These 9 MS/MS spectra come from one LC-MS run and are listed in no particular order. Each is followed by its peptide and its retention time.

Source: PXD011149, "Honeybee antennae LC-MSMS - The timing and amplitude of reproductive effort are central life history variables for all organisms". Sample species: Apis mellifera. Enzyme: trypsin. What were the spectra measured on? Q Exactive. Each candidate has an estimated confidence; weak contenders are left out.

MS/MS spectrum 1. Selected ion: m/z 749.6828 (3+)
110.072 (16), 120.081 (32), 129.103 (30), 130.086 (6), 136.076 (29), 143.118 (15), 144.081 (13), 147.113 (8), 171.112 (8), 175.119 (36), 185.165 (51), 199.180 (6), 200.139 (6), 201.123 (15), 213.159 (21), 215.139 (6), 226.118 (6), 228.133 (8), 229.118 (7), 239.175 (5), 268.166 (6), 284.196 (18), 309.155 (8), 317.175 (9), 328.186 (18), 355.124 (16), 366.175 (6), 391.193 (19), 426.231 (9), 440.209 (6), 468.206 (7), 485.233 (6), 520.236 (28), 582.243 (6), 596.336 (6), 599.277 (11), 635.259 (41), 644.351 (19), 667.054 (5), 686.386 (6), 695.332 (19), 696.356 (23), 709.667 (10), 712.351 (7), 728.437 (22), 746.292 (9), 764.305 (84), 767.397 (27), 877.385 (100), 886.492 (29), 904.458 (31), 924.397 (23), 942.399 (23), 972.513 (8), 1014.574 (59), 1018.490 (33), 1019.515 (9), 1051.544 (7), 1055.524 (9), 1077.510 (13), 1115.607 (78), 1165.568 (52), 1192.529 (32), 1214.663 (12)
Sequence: QENLNLDDIDSLLEDESER (99%)
Fragment annotation:
110.072 16 unknown
120.081 32 unknown
129.103 30 unknown
130.086 6 unknown
136.076 29 unknown
143.118 15 unknown
144.081 13 unknown
147.113 8 unknown
171.112 8 unknown
175.119 36 y1
185.165 51 unknown
199.180 6 unknown
200.139 6 unknown
201.123 15 unknown
213.159 21 unknown
215.139 6 unknown
226.118 6 unknown
228.133 8 unknown
229.118 7 unknown
239.175 5 unknown
268.166 6 unknown
284.196 18 unknown
309.155 8 unknown
317.175 9 unknown
328.186 18 unknown
355.124 16 b3-NH3
366.175 6 unknown
391.193 19 y3
426.231 9 unknown
440.209 6 unknown
468.206 7 b4-NH3
485.233 6 b4
520.236 28 y4
582.243 6 b5-NH3
596.336 6 unknown
599.277 11 b5
635.259 41 y5
644.351 19 unknown
667.054 5 unknown
686.386 6 unknown
695.332 19 b6-NH3
696.356 23 unknown
709.667 10 unknown
712.351 7 b6
728.437 22 unknown
746.292 9 y6-H2O
764.305 84 y6
767.397 27 unknown
877.385 100 y7
886.492 29 unknown
904.458 31 unknown
924.397 23 b8-H2O
942.399 23 unknown
972.513 8 unknown
1014.574 59 unknown
1018.490 33 unknown
1019.515 9 unknown
1051.544 7 unknown
1055.524 9 unknown
1077.510 13 y9
1115.607 78 unknown
1165.568 52 unknown
1192.529 32 y10
1214.663 12 unknown
Elution time: 93.6 minutes

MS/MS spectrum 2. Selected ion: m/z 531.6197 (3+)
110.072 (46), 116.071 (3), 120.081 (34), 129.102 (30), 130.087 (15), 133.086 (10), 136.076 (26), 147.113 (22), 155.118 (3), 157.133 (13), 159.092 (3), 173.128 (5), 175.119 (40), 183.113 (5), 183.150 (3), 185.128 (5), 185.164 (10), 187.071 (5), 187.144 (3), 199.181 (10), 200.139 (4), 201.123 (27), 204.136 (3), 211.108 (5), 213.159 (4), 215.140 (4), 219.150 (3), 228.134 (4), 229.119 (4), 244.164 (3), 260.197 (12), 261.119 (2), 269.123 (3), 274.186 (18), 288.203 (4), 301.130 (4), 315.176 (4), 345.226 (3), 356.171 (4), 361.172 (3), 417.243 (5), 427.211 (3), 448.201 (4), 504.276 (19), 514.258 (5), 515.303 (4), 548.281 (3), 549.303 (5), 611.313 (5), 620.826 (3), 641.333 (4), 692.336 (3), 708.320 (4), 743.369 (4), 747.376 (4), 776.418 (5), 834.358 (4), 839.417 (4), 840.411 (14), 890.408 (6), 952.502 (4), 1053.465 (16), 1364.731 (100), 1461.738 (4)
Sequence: VEPLRDELHSLER (99%)
Fragment annotation:
110.072 46 imm. H
116.071 3 unknown
120.081 34 unknown
129.102 30 unknown
130.087 15 unknown
133.086 10 unknown
136.076 26 unknown
147.113 22 unknown
155.118 3 unknown
157.133 13 unknown
159.092 3 unknown
173.128 5 unknown
175.119 40 y1
183.113 5 unknown
183.150 3 unknown
185.128 5 unknown
185.164 10 unknown
187.071 5 unknown
187.144 3 unknown
199.181 10 unknown
200.139 4 unknown
201.123 27 a2
204.136 3 unknown
211.108 5 b2-H2O
213.159 4 unknown
215.140 4 unknown
219.150 3 unknown
228.134 4 unknown
229.119 4 b2
244.164 3 unknown
260.197 12 unknown
261.119 2 unknown
269.123 3 unknown
274.186 18 unknown
288.203 4 unknown
301.130 4 unknown
315.176 4 unknown
345.226 3 unknown
356.171 4 unknown
361.172 3 unknown
417.243 5 y3
427.211 3 unknown
448.201 4 unknown
504.276 19 y4
514.258 5 int LRDE
515.303 4 unknown
548.281 3 unknown
549.303 5 unknown
611.313 5 int PLRDE
620.826 3 unknown
641.333 4 y5
692.336 3 unknown
708.320 4 unknown
743.369 4 unknown
747.376 4 y12²⁺
776.418 5 unknown
834.358 4 unknown
839.417 4 b7
840.411 14 unknown
890.408 6 unknown
952.502 4 b8
1053.465 16 unknown
1364.731 100 y11
1461.738 4 unknown
Elution time: 54.5 minutes

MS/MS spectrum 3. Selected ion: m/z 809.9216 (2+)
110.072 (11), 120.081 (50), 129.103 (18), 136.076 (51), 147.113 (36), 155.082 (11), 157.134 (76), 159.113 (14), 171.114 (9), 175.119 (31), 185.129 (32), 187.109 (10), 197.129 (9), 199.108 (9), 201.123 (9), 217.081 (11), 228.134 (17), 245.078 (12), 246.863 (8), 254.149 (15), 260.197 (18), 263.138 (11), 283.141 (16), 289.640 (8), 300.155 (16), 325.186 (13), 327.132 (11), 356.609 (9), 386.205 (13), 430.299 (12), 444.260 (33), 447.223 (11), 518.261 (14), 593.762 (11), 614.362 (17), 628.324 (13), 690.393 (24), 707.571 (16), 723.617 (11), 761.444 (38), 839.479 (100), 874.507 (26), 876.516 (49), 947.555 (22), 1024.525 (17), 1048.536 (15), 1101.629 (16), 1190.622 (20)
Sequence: AIDEDQAADFLAVLK (99%)
Fragment annotation:
110.072 11 unknown
120.081 50 imm. F
129.103 18 y1-H2O
136.076 51 unknown
147.113 36 y1
155.082 11 unknown
157.134 76 a2
159.113 14 unknown
171.114 9 unknown
175.119 31 unknown
185.129 32 b2
187.109 10 unknown
197.129 9 unknown
199.108 9 unknown
201.123 9 unknown
217.081 11 unknown
228.134 17 unknown
245.078 12 unknown
246.863 8 unknown
254.149 15 unknown
260.197 18 y2
263.138 11 unknown
283.141 16 unknown
289.640 8 unknown
300.155 16 b3
325.186 13 unknown
327.132 11 unknown
356.609 9 unknown
386.205 13 unknown
430.299 12 y4
444.260 33 unknown
447.223 11 int ADFL
518.261 14 unknown
593.762 11 unknown
614.362 17 unknown
628.324 13 unknown
690.393 24 unknown
707.571 16 unknown
723.617 11 unknown
761.444 38 unknown
839.479 100 unknown
874.507 26 unknown
876.516 49 y8
947.555 22 y9
1024.525 17 unknown
1048.536 15 unknown
1101.629 16 unknown
1190.622 20 unknown
Elution time: 88.0 minutes

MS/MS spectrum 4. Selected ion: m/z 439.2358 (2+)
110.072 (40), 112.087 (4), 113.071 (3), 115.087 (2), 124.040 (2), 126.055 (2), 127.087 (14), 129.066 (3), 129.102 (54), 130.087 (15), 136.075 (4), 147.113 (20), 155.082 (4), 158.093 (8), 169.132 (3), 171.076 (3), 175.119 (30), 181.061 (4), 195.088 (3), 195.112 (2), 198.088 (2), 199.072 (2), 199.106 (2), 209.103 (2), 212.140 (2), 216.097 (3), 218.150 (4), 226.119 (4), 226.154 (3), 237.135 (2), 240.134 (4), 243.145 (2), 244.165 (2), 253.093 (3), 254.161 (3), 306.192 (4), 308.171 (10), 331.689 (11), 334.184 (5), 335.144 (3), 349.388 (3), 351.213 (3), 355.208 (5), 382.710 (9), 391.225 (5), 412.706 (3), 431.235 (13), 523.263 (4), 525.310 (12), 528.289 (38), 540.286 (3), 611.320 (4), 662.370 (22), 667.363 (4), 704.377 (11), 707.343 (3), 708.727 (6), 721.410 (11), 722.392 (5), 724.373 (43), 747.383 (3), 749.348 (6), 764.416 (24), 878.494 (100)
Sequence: SQHGLHAK (95%)
Fragment annotation:
110.072 40 imm. H
112.087 4 unknown
113.071 3 unknown
115.087 2 unknown
124.040 2 unknown
126.055 2 unknown
127.087 14 unknown
129.066 3 unknown
129.102 54 y1-H2O
130.087 15 y1-NH3
136.075 4 unknown
147.113 20 y1
155.082 4 unknown
158.093 8 unknown
169.132 3 unknown
171.076 3 unknown
175.119 30 unknown
181.061 4 unknown
195.088 3 unknown
195.112 2 unknown
198.088 2 b2-H2O
199.072 2 b2-NH3
199.106 2 unknown
209.103 2 unknown
212.140 2 unknown
216.097 3 b2
218.150 4 y2
226.119 4 unknown
226.154 3 unknown
237.135 2 unknown
240.134 4 unknown
243.145 2 unknown
244.165 2 unknown
253.093 3 unknown
254.161 3 unknown
306.192 4 unknown
308.171 10 int HGL
331.689 11 y6²⁺
334.184 5 unknown
335.144 3 b3-H2O
349.388 3 unknown
351.213 3 unknown
355.208 5 y3
382.710 9 unknown
391.225 5 unknown
412.706 3 unknown
431.235 13 unknown
523.263 4 b5
525.310 12 y5
528.289 38 unknown
540.286 3 unknown
611.320 4 unknown
662.370 22 y6
667.363 4 unknown
704.377 11 unknown
707.343 3 unknown
708.727 6 unknown
721.410 11 unknown
722.392 5 unknown
724.373 43 unknown
747.383 3 unknown
749.348 6 unknown
764.416 24 unknown
878.494 100 unknown
Elution time: 8.1 minutes

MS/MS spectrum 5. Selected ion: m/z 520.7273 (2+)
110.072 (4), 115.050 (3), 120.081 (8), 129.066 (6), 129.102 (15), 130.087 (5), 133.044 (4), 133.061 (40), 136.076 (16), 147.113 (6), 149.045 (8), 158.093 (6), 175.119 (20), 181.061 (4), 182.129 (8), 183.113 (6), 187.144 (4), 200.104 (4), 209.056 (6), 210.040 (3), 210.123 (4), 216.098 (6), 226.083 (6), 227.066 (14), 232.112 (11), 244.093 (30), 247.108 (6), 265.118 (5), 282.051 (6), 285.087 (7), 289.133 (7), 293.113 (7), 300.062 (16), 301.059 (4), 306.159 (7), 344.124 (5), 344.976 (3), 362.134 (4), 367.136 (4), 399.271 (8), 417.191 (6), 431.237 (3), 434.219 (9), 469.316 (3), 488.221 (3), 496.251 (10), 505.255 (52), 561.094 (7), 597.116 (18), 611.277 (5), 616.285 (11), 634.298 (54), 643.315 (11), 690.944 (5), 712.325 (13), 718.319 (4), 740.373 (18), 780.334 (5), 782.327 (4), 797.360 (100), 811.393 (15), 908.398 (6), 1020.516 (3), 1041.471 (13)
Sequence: DQYEAQMR (99%)
Fragment annotation:
110.072 4 unknown
115.050 3 unknown
120.081 8 unknown
129.066 6 unknown
129.102 15 unknown
130.087 5 unknown
133.044 4 unknown
133.061 40 unknown
136.076 16 imm. Y
147.113 6 unknown
149.045 8 unknown
158.093 6 y1-NH3
175.119 20 y1
181.061 4 unknown
182.129 8 unknown
183.113 6 unknown
187.144 4 unknown
200.104 4 int AQ
209.056 6 unknown
210.040 3 unknown
210.123 4 unknown
216.098 6 a2
226.083 6 b2-H2O
227.066 14 b2-NH3
232.112 11 unknown
244.093 30 b2
247.108 6 unknown
265.118 5 int YE-CO
282.051 6 unknown
285.087 7 unknown
289.133 7 y2-NH3
293.113 7 int YE
300.062 16 unknown
301.059 4 unknown
306.159 7 y2
344.124 5 unknown
344.976 3 unknown
362.134 4 unknown
367.136 4 unknown
399.271 8 unknown
417.191 6 y3-NH3
431.237 3 unknown
434.219 9 y3
469.316 3 unknown
488.221 3 unknown
496.251 10 unknown
505.255 52 y4
561.094 7 unknown
597.116 18 unknown
611.277 5 unknown
616.285 11 y5-H2O
634.298 54 y5
643.315 11 unknown
690.944 5 unknown
712.325 13 unknown
718.319 4 unknown
740.373 18 unknown
780.334 5 y6-NH3
782.327 4 unknown
797.360 100 y6
811.393 15 unknown
908.398 6 y7-NH3
1020.516 3 unknown
1041.471 13 unknown
Elution time: 11.8 minutes

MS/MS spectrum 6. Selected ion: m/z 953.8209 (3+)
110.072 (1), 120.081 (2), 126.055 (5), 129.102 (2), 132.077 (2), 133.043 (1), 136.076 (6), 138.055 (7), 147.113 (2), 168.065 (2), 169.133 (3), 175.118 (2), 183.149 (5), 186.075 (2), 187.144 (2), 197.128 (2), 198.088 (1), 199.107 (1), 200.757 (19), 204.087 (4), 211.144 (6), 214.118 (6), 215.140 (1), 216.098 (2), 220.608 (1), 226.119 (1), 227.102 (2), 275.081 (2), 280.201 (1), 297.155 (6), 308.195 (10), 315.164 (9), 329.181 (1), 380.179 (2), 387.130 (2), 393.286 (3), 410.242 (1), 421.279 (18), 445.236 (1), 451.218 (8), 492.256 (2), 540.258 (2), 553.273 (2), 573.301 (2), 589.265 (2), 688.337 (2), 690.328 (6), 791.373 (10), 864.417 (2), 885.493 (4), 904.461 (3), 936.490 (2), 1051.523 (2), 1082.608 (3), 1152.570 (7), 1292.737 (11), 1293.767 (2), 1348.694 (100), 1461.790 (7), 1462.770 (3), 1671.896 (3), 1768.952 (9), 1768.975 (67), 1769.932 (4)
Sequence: VNTLYNC[+57.0215]PEPPIIPVTFLTHGSYAR (99%)
Fragment annotation:
110.072 1 imm. H
120.081 2 imm. F
126.055 5 unknown
129.102 2 unknown
132.077 2 unknown
133.043 1 imm. C(cam)
136.076 6 imm. Y
138.055 7 unknown
147.113 2 unknown
168.065 2 unknown
169.133 3 int PV-CO
175.118 2 y1
183.149 5 int PI-CO
186.075 2 unknown
187.144 2 int TL-CO
197.128 2 int PV
198.088 1 int NT-H2O
199.107 1 int PE-CO
200.757 19 unknown
204.087 4 unknown
211.144 6 int PI
214.118 6 b2
215.140 1 int TL
216.098 2 int NT
220.608 1 unknown
226.119 1 unknown
227.102 2 int PE
275.081 2 int NC[+57.0215]
280.201 1 unknown
297.155 6 b3-H2O
308.195 10 int PPI
315.164 9 b3
329.181 1 int NTL
380.179 2 unknown
387.130 2 int C[+57.0215]PE
393.286 3 unknown
410.242 1 b4-H2O
421.279 18 int PPII
445.236 1 unknown
451.218 8 unknown
492.256 2 unknown
540.258 2 unknown
553.273 2 y5
573.301 2 b5-H2O
589.265 2 unknown
688.337 2 b6-NH3
690.328 6 y6
791.373 10 y7
864.417 2 unknown
885.493 4 unknown
904.461 3 y8
936.490 2 unknown
1051.523 2 y9
1082.608 3 unknown
1152.570 7 y10
1292.737 11 unknown
1293.767 2 unknown
1348.694 100 y12
1461.790 7 y13
1462.770 3 unknown
1671.896 3 y15
1768.952 9 unknown
1768.975 67 y16
1769.932 4 unknown
Elution time: 93.6 minutes

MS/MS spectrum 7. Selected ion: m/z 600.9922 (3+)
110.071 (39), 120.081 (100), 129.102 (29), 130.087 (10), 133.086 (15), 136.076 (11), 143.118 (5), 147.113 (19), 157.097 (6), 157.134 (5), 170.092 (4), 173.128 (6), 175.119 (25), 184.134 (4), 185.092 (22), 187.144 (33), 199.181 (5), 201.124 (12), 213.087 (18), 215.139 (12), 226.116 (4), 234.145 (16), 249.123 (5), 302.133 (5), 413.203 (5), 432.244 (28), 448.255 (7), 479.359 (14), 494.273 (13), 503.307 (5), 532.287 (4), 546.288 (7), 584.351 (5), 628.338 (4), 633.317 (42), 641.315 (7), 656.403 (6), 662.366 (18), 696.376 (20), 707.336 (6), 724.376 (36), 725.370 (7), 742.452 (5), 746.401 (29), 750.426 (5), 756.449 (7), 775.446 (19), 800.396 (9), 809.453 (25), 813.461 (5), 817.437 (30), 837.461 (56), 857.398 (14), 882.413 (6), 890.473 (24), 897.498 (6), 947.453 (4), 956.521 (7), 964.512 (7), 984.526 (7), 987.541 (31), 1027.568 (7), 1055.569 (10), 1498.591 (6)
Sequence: NNERPLIFALSNPTSK (99%)
Fragment annotation:
110.071 39 unknown
120.081 100 imm. F
129.102 29 y1-H2O
130.087 10 y1-NH3
133.086 15 unknown
136.076 11 unknown
143.118 5 unknown
147.113 19 y1
157.097 6 unknown
157.134 5 unknown
170.092 4 unknown
173.128 6 int LS-CO
175.119 25 unknown
184.134 4 unknown
185.092 22 unknown
187.144 33 unknown
199.181 5 unknown
201.124 12 int LS
213.087 18 unknown
215.139 12 unknown
226.116 4 unknown
234.145 16 y2
249.123 5 unknown
302.133 5 unknown
413.203 5 unknown
432.244 28 y4
448.255 7 unknown
479.359 14 unknown
494.273 13 unknown
503.307 5 unknown
532.287 4 unknown
546.288 7 y5
584.351 5 unknown
628.338 4 b11²⁺
633.317 42 y6
641.315 7 unknown
656.403 6 unknown
662.366 18 unknown
696.376 20 a6
707.336 6 b6-NH3
724.376 36 b6
725.370 7 b13-NH3²⁺
742.452 5 unknown
746.401 29 y7
750.426 5 unknown
756.449 7 unknown
775.446 19 unknown
800.396 9 unknown
809.453 25 unknown
813.461 5 unknown
817.437 30 y8
837.461 56 b7
857.398 14 unknown
882.413 6 unknown
890.473 24 unknown
897.498 6 unknown
947.453 4 unknown
956.521 7 unknown
964.512 7 y9
984.526 7 b8
987.541 31 unknown
1027.568 7 a9
1055.569 10 b9
1498.591 6 unknown
Elution time: 53.3 minutes

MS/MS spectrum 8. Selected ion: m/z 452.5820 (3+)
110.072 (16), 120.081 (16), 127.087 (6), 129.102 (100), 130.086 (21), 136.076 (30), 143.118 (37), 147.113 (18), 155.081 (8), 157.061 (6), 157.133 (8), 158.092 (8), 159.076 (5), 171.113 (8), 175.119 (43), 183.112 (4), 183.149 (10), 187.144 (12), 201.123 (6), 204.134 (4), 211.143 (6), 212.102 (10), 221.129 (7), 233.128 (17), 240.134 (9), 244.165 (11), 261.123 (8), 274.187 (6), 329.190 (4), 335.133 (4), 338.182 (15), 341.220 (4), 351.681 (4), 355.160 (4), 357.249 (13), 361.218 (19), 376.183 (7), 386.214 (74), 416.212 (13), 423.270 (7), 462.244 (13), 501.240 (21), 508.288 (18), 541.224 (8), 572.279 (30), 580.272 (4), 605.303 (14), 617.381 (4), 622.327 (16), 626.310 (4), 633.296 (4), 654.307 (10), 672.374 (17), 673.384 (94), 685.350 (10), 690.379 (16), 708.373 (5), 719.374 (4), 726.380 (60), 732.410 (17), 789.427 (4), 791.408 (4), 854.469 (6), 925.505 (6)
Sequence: GIPYAKPNVGPDK (99%)
Fragment annotation:
110.072 16 unknown
120.081 16 unknown
127.087 6 unknown
129.102 100 y1-H2O
130.086 21 y1-NH3
136.076 30 imm. Y
143.118 37 a2
147.113 18 y1
155.081 8 unknown
157.061 6 unknown
157.133 8 unknown
158.092 8 unknown
159.076 5 unknown
171.113 8 b2
175.119 43 unknown
183.112 4 unknown
183.149 10 unknown
187.144 12 unknown
201.123 6 unknown
204.134 4 unknown
211.143 6 unknown
212.102 10 unknown
221.129 7 unknown
233.128 17 unknown
240.134 9 unknown
244.165 11 unknown
261.123 8 unknown
274.187 6 unknown
329.190 4 unknown
335.133 4 unknown
338.182 15 unknown
341.220 4 unknown
351.681 4 unknown
355.160 4 unknown
357.249 13 unknown
361.218 19 unknown
376.183 7 unknown
386.214 74 unknown
416.212 13 y4
423.270 7 unknown
462.244 13 b9-NH3²⁺
501.240 21 unknown
508.288 18 unknown
541.224 8 unknown
572.279 30 unknown
580.272 4 int PNVGPD
605.303 14 unknown
617.381 4 unknown
622.327 16 unknown
626.310 4 unknown
633.296 4 unknown
654.307 10 unknown
672.374 17 unknown
673.384 94 unknown
685.350 10 unknown
690.379 16 unknown
708.373 5 y7-H2O
719.374 4 unknown
726.380 60 y7
732.410 17 unknown
789.427 4 unknown
791.408 4 unknown
854.469 6 y8
925.505 6 y9
Likely also present: EKDDALIADGPGR (3+), giving y1 175.119, y3 329.190, y4 386.214, y5 501.240, y6 572.279
Elution time: 17.6 minutes

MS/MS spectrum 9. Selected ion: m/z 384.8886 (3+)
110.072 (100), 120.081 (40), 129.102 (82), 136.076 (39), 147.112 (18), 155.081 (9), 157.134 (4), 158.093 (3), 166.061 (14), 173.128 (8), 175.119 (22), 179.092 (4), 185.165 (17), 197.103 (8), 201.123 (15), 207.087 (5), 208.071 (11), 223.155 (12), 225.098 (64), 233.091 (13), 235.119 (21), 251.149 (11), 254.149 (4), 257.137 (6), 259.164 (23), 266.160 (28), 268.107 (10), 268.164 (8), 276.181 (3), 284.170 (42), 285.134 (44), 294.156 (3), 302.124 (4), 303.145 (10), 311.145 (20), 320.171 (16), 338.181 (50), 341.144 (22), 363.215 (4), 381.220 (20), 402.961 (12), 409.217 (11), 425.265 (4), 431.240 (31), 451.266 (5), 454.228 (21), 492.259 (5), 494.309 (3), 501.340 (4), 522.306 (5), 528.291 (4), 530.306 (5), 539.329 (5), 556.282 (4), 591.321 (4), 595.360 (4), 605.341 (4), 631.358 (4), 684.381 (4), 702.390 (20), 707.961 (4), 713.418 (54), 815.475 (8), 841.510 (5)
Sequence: LSHIATVFHK (99%)
Fragment annotation:
110.072 100 imm. H
120.081 40 imm. F
129.102 82 y1-H2O
136.076 39 unknown
147.112 18 y1
155.081 9 unknown
157.134 4 unknown
158.093 3 unknown
166.061 14 unknown
173.128 8 a2
175.119 22 unknown
179.092 4 unknown
185.165 17 unknown
197.103 8 unknown
201.123 15 b2
207.087 5 unknown
208.071 11 unknown
223.155 12 unknown
225.098 64 unknown
233.091 13 unknown
235.119 21 unknown
251.149 11 unknown
254.149 4 unknown
257.137 6 unknown
259.164 23 unknown
266.160 28 y2-H2O
268.107 10 unknown
268.164 8 unknown
276.181 3 unknown
284.170 42 y2
285.134 44 unknown
294.156 3 unknown
302.124 4 unknown
303.145 10 unknown
311.145 20 unknown
320.171 16 b3-H2O
338.181 50 b3
341.144 22 unknown
363.215 4 unknown
381.220 20 unknown
402.961 12 unknown
409.217 11 int SHIA
425.265 4 unknown
431.240 31 y3
451.266 5 b4
454.228 21 unknown
492.259 5 unknown
494.309 3 a5
501.340 4 unknown
522.306 5 b5
528.291 4 unknown
530.306 5 y4
539.329 5 unknown
556.282 4 unknown
591.321 4 unknown
595.360 4 unknown
605.341 4 b6-H2O
631.358 4 y5
684.381 4 y6-H2O
702.390 20 y6
707.961 4 unknown
713.418 54 unknown
815.475 8 y7
841.510 5 unknown
Elution time: 34.2 minutes